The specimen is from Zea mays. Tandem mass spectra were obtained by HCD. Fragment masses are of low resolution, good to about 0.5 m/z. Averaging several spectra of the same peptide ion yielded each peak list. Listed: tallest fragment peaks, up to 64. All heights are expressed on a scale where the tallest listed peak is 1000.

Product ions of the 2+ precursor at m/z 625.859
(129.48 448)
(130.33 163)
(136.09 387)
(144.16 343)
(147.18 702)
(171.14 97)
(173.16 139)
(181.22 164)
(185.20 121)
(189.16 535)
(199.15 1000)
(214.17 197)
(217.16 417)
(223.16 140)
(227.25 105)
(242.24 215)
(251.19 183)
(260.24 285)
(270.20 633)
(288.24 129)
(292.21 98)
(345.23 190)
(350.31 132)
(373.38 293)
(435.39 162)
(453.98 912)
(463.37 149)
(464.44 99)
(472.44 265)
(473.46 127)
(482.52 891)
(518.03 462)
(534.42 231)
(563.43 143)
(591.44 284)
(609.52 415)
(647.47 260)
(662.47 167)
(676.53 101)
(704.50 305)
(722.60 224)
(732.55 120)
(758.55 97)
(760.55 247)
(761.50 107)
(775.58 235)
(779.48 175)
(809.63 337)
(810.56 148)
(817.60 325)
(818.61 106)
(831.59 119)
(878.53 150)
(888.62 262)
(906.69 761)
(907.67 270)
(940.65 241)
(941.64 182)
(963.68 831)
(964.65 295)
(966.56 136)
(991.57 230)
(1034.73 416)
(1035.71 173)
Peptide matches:
  DTAGPSLHVLIK 99%
Formula: C56H95N15O17; Calculated monoisotopic mass: 1249.7030 Da; Intensity explained: 65%; Bond coverage: 10 of 11; Order taken from the database: D1-T2
Peak identities: 147.18 y1 | 373.38 y3 | 472.44 y4 | 609.52 y5 | 722.60 y6 | 809.63 y7 | 906.69 y8 | 453.98 y8(2+) | 963.68 y9 | 482.52 y9(2+) | 1034.73 y10 | 518.03 y10(2+) | 217.16 b2 | 288.24 b3 | 345.23 b4 | 779.48 b8 | 878.53 b9 | 991.57 b10 | 242.24 y2-H2O | 591.44 y5-H2O | 888.62 y8-H2O | 199.15 b2-H2O | 270.20 b3-H2O | 189.16 a2 | 260.24 y2 or a3 | 810.56 y7 13C | 907.67 y8 13C | 964.65 y9 13C | 1035.71 y10 13C